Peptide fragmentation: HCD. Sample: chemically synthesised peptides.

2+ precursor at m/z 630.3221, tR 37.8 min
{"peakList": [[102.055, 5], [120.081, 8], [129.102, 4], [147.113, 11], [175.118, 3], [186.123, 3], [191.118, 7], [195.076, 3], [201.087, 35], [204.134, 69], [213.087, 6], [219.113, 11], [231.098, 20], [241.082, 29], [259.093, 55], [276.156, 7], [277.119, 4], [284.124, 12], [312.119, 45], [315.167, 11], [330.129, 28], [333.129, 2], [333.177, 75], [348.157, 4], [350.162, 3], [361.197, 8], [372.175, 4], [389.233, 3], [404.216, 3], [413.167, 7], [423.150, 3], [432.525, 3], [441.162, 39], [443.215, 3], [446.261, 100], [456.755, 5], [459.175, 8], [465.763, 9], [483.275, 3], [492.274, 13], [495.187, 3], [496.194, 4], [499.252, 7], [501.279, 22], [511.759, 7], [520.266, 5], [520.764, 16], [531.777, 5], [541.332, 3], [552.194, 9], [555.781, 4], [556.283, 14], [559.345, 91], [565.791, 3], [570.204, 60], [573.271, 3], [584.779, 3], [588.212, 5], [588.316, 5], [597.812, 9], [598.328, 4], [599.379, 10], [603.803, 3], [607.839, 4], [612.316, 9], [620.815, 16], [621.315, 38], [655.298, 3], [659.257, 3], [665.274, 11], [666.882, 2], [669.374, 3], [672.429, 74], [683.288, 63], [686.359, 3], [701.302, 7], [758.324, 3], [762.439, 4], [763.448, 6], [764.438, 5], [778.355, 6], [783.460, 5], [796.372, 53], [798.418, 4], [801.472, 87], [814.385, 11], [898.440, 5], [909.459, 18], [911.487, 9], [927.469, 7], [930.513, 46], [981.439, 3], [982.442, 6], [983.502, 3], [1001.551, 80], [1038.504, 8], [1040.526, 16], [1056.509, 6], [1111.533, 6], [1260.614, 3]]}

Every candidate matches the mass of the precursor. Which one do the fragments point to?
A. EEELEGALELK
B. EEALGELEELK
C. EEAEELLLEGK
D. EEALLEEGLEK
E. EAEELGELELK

Final answer: C, EEAEELLLEGK.

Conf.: 99%
Labelled peaks:
  102.055 a1
  129.102 y1-H2O
  147.113 y1
  186.123 y2-H2O
  201.087 int(EA)
  204.134 y2
  231.098 a2
  241.082 b2-H2O
  259.093 b2
  312.119 b3-H2O
  315.167 y3-H2O
  330.129 b3
  333.177 y3
  372.175 int(EEL)
  441.162 b4-H2O
  443.215 int(AEEL)
  446.261 y4
  456.755 y8-H2O(2+)
  459.175 b4
  465.763 y8(2+)
  492.274 y9-H2O(2+)
  501.279 y9(2+)
  541.332 y5-H2O
  559.345 y5
  570.204 b5-H2O
  588.212 b5
  621.315 precursor-H2O(2+)
  672.429 y6
  683.288 b6-H2O
  701.302 b6
  783.460 y7-H2O
  796.372 b7-H2O
  801.472 y7
  814.385 b7
  909.459 b8-H2O
  927.469 b8
  930.513 y8
  1001.551 y9
  1038.504 b9-H2O
  1056.509 b9